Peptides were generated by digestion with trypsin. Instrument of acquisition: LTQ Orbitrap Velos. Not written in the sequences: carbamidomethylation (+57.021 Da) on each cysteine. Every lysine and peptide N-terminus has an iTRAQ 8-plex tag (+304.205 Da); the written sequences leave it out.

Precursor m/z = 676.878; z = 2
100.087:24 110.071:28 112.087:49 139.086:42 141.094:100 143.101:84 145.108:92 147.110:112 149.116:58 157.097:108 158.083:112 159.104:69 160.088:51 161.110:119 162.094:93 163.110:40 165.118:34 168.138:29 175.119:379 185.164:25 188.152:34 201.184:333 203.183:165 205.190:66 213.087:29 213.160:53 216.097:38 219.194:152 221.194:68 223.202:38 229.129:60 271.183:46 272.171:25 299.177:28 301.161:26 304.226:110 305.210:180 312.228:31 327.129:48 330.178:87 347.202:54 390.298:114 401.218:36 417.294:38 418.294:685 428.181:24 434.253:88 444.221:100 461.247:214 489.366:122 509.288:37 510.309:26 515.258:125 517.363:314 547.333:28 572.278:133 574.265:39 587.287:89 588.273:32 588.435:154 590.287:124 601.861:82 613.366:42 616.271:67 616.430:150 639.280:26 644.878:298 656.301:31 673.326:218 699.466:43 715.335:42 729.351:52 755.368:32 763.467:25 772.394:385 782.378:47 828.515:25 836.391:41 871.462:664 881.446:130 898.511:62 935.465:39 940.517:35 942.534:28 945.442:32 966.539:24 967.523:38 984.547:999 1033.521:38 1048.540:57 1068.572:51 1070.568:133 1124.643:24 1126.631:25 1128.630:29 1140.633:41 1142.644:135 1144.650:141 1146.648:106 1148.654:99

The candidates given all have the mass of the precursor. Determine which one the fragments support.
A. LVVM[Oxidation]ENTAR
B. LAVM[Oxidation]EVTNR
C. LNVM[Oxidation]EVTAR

LVVM[Oxidation]ENTAR, labeled A.

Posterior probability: 0.99
Fragment assignments:
- 112.087: imm. R-NH3
- 175.119: y1
- 229.129: y2-NH3
- 305.210: whole tag
- 330.178: y3-NH3
- 347.202: y3
- 390.298: a1
- 418.294: b1
- 444.221: y4-NH3
- 461.247: y4
- 489.366: a2
- 517.363: b2
- 572.278: y5-H2O
- 588.435: a3
- 590.287: y5
- 616.430: b3
- 644.878: prec-CH4SO²⁺
- 673.326: y6-CH4SO
- 699.466: b4-CH4SO
- 763.467: b4
- 772.394: y7-CH4SO
- 828.515: b5-CH4SO
- 836.391: y7
- 871.462: y8-CH4SO
- 935.465: y8